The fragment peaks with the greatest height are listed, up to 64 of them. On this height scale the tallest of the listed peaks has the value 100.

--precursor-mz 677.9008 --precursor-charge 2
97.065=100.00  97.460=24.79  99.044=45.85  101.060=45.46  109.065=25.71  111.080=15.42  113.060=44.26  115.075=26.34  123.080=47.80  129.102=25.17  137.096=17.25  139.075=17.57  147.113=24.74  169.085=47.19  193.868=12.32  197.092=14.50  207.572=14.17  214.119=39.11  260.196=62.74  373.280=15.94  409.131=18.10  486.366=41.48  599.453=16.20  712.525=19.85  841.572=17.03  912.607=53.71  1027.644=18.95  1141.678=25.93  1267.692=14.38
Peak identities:
ion	m/z
y1 +K	147.113
y2 +I	260.196
y3 +I	373.280
y4 +L	486.366
y5 +L	599.453
y6 +L	712.525
y7 +E	841.572
y8 +A	912.607
y9 +D	1027.644
y10 +N	1141.678
b2 +VN	214.119
y1-H2O	129.102
b2-NH3	197.092
First choice: VNNDAELLLIIK
Reliability: 99%
Close rivals: nothing close
Modifications: none; Chemical formula: C61H107N15O19; Intensity explained: 42%; Neutral mass: 1353.787 Da; Order taken from the database: V1-N2

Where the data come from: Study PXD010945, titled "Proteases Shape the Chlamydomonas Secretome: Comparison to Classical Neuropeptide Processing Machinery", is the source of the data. The biological material was derived from Chlamydomonas reinhardtii. The sample: material: soluble secretome of mating gametes; extract: SDS-PAGE gel slice, tryptic digest. The digestion used trypsin. Note that the instrument was Orbitrap Fusion.